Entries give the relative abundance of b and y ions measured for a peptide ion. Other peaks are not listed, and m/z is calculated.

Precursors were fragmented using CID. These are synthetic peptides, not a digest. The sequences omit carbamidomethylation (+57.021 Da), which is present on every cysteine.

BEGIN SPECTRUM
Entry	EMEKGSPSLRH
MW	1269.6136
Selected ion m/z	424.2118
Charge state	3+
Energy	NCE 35
{846.366, 3} [b8+]
{759.334, 1} [b7+]
{753.400, 7} [y7+]
{696.379, 2} [y6+]
{662.281, 42} [b6+]
{609.347, 254} [y5+]
{575.249, 3} [b5+]
{571.293, 41} [y10++]
{558.279, 219} [b10++]
{518.228, 2} [b4+]
{512.294, 268} [y4+]
{505.773, 307} [y9++]
{480.229, 4} [b9++]
{441.251, 198} [y8++]
{425.262, 110} [y3+]
{423.687, 2} [b8++]
{390.133, 14} [b3+]
{380.171, 5} [b7++]
{377.204, 176} [y7++]
{348.693, 41} [y6++]
{331.644, 30} [b6++]
{312.178, 124} [y2+]
{305.177, 999} [y5++]
{288.128, 75} [b5++]
{261.090, 16} [b2+]
{259.618, 2} [b4++]
{256.651, 3} [y4++]
{213.135, 26} [y3++]
{156.077, 218} [y1+]
END SPECTRUM

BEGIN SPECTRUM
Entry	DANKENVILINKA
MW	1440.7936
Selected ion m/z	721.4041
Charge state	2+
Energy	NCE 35
{1352.753, 1} [b12+]
{1326.774, 1} [y12+]
{1255.737, 14} [y11+]
{1224.658, 272} [b11+]
{1141.694, 83} [y10+]
{1110.615, 907} [b10+]
{1013.599, 500} [y9+]
{997.531, 731} [b9+]
{884.556, 999} [y8+]
{884.447, 999} [b8+]
{771.363, 446} [b7+]
{770.513, 125} [y7+]
{676.880, 35} [b12++]
{672.295, 233} [b6+]
{671.445, 416} [y6+]
{663.891, 748} [y12++]
{628.372, 200} [y11++]
{612.833, 25} [b11++]
{571.351, 157} [y10++]
{558.361, 830} [y5+]
{558.252, 830} [b5+]
{555.811, 23} [b10++]
{507.303, 7} [y9++]
{499.269, 44} [b9++]
{445.277, 310} [y4+]
{442.782, 54} [y8++]
{429.209, 84} [b4+]
{386.185, 13} [b7++]
{336.651, 2} [b6++]
{336.226, 2} [y6++]
{332.193, 421} [y3+]
{301.114, 30} [b3+]
{218.150, 50} [y2+]
END SPECTRUM

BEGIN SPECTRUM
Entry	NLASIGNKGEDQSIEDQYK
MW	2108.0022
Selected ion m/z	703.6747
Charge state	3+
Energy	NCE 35
{1314.628, 2} [b13+]
{1311.570, 3} [y11+]
{1227.596, 6} [b12+]
{1125.506, 8} [y9+]
{1099.538, 16} [b11+]
{1010.479, 26} [y8+]
{997.987, 7} [y18++]
{984.511, 30} [b10+]
{981.956, 81} [b18++]
{941.445, 999} [y17++]
{905.926, 604} [y16++]
{900.424, 21} [b17++]
{882.420, 99} [y7+]
{862.410, 186} [y15++]
{855.468, 9} [b9+]
{836.395, 21} [b16++]
{805.868, 492} [y14++]
{798.447, 19} [b8+]
{795.388, 109} [y6+]
{778.881, 48} [b15++]
{777.358, 94} [y13++]
{720.336, 11} [y12++]
{714.360, 20} [b14++]
{682.304, 217} [y5+]
{670.352, 14} [b7+]
{657.818, 164} [b13++]
{656.289, 11} [y11++]
{627.778, 20} [y10++]
{614.302, 94} [b12++]
{563.257, 16} [y9++]
{556.309, 17} [b6+]
{553.262, 84} [y4+]
{550.273, 26} [b11++]
{505.743, 16} [y8++]
{499.287, 23} [b5+]
{492.759, 15} [b10++]
{441.714, 5} [y7++]
{438.235, 16} [y3+]
{428.238, 4} [b9++]
{398.198, 13} [y6++]
{386.203, 30} [b4+]
{310.176, 11} [y2+]
{299.171, 80} [b3+]
{277.134, 2} [y4++]
{228.134, 76} [b2+]
END SPECTRUM

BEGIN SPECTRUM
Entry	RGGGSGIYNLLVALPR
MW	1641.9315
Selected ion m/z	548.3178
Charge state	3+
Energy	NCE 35
{1258.690, 1} [b13+]
{1088.585, 26} [b11+]
{1058.636, 2} [y9+]
{975.501, 97} [b10+]
{895.572, 11} [y8+]
{862.417, 66} [b9+]
{781.529, 14} [y7+]
{748.374, 30} [b8+]
{743.922, 2} [y15++]
{686.901, 559} [y13++]
{686.391, 559} [b14++]
{668.445, 301} [y6+]
{658.390, 6} [y12++]
{629.849, 999} [b13++]
{614.874, 3} [y11++]
{594.330, 750} [b12++]
{586.364, 52} [y10++]
{585.310, 155} [b7+]
{555.361, 593} [y5+]
{529.821, 91} [y9++]
{488.254, 721} [b10++]
{472.226, 10} [b6+]
{456.293, 539} [y4+]
{448.290, 12} [y8++]
{431.712, 61} [b9++]
{415.205, 5} [b5+]
{391.268, 22} [y7++]
{385.256, 476} [y3+]
{374.690, 11} [b8++]
{334.726, 43} [y6++]
{328.173, 5} [b4+]
{293.159, 4} [b7++]
{278.184, 37} [y5++]
{272.172, 230} [y2+]
{271.151, 3} [b3+]
{214.130, 5} [b2+]
{208.106, 1} [b5++]
{193.132, 1} [y3++]
{175.119, 20} [y1+]
END SPECTRUM

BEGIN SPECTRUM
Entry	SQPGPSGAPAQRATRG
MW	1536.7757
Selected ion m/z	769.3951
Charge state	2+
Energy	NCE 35
{1322.692, 26} [y14+]
{1306.650, 75} [b14+]
{1225.640, 6} [y13+]
{1205.602, 12} [b13+]
{1168.618, 12} [y12+]
{1134.565, 30} [b12+]
{1071.565, 9} [y11+]
{984.533, 11} [y10+]
{978.464, 1} [b11+]
{927.512, 18} [y9+]
{856.475, 31} [y8+]
{850.405, 2} [b10+]
{779.368, 1} [b9+]
{731.879, 131} [b15++]
{725.879, 22} [y15++]
{688.385, 15} [y6+]
{682.315, 27} [b8+]
{661.850, 999} [y14++]
{653.829, 700} [b14++]
{613.323, 18} [y13++]
{611.278, 11} [b7+]
{603.305, 38} [b13++]
{584.813, 51} [y12++]
{567.786, 12} [b12++]
{560.326, 5} [y5+]
{554.257, 4} [b6+]
{536.286, 9} [y11++]
{492.770, 28} [y10++]
{467.225, 64} [b5+]
{464.260, 7} [y9++]
{428.741, 11} [y8++]
{404.225, 35} [y4+]
{370.172, 13} [b4+]
{333.188, 15} [y3+]
{313.151, 21} [b3+]
{232.140, 2} [y2+]
{216.098, 2} [b2+]
END SPECTRUM

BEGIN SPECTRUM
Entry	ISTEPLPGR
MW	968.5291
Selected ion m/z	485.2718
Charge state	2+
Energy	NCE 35
{856.452, 42} [y8+]
{795.425, 3} [b8+]
{769.420, 159} [y7+]
{738.403, 2} [b7+]
{668.373, 81} [y6+]
{641.350, 54} [b6+]
{539.330, 999} [y5+]
{528.266, 4} [b5+]
{442.277, 21} [y4+]
{431.214, 317} [b4+]
{428.730, 20} [y8++]
{385.214, 206} [y7++]
{334.690, 6} [y6++]
{329.193, 118} [y3+]
{302.171, 8} [b3+]
{270.169, 135} [y5++]
{232.140, 12} [y2+]
{201.123, 54} [b2+]
{175.119, 3} [y1+]
END SPECTRUM

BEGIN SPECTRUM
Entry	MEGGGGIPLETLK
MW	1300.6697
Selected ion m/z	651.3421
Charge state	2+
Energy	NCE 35
{1170.636, 22} [y12+]
{1155.571, 21} [b12+]
{1042.487, 169} [b11+]
{1041.594, 517} [y11+]
{984.572, 60} [y10+]
{941.440, 29} [b10+]
{927.551, 80} [y9+]
{870.529, 74} [y8+]
{813.508, 69} [y7+]
{812.397, 18} [b9+]
{700.424, 999} [y6+]
{603.371, 56} [y5+]
{602.260, 331} [b7+]
{585.822, 65} [y12++]
{521.301, 8} [y11++]
{490.287, 22} [y4+]
{489.176, 25} [b6+]
{464.279, 1} [y9++]
{432.155, 11} [b5+]
{375.133, 18} [b4+]
{361.245, 32} [y3+]
{350.716, 2} [y6++]
{318.112, 24} [b3+]
{261.090, 101} [b2+]
{260.197, 11} [y2+]
END SPECTRUM

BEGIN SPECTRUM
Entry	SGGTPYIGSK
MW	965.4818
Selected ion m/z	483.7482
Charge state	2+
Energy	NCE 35
{879.457, 7} [y9+]
{822.436, 106} [y8+]
{820.384, 35} [b9+]
{765.414, 367} [y7+]
{733.352, 15} [b8+]
{676.330, 53} [b7+]
{664.366, 999} [y6+]
{567.314, 19} [y5+]
{563.246, 23} [b6+]
{440.232, 80} [y9++]
{411.721, 32} [y8++]
{404.250, 50} [y4+]
{400.183, 8} [b5+]
{383.211, 32} [y7++]
{332.687, 36} [y6++]
{303.130, 357} [b4+]
{291.166, 70} [y3+]
{284.160, 9} [y5++]
{234.145, 19} [y2+]
{202.082, 59} [b3+]
{147.113, 24} [y1+]
{145.061, 26} [b2+]
END SPECTRUM

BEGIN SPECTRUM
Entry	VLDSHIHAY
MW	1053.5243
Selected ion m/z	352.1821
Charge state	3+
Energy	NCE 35
{842.379, 1} [y7+]
{802.421, 1} [b7+]
{727.352, 3} [y6+]
{665.362, 1} [b6+]
{640.320, 3} [y5+]
{552.278, 2} [b5+]
{503.261, 15} [y4+]
{478.235, 999} [y8++]
{437.233, 47} [b8++]
{421.693, 854} [y7++]
{415.219, 1} [b4+]
{401.714, 42} [b7++]
{390.177, 4} [y3+]
{364.180, 114} [y6++]
{328.187, 32} [b3+]
{320.664, 17} [y5++]
{276.642, 9} [b5++]
{253.118, 35} [y2+]
{213.160, 92} [b2+]
{182.081, 28} [y1+]
END SPECTRUM